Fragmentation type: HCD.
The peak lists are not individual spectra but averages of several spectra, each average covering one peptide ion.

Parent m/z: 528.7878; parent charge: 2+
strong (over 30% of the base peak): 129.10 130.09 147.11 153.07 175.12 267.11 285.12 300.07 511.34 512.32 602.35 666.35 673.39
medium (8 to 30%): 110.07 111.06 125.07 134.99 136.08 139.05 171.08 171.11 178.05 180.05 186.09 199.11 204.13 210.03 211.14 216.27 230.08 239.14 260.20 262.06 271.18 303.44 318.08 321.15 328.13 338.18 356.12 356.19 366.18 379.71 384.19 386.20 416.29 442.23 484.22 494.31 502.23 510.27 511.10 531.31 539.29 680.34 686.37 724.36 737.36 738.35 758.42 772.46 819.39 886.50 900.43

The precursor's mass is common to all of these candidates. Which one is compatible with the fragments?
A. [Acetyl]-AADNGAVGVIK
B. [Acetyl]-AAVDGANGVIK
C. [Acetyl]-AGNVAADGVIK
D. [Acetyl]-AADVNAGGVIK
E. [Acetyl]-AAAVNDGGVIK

Answer: C, [Acetyl]-AGNVAADGVIK.

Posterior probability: 99%
Peak annotations: y1 +K 147.11, y2 +I 260.20, y4 +GV 416.29, y5 +D 531.31, y6 +A 602.35, y7 +A 673.39, y8 +V 772.46, y9 +N 886.50, b2 +[Acetyl]-AG 171.08, b3 +N 285.12, b4 +V 384.19, y1-H2O 129.10, y1-NH3 130.09, b2-H2O 153.07, b3-H2O 267.11, b4-H2O 366.18, a4 356.19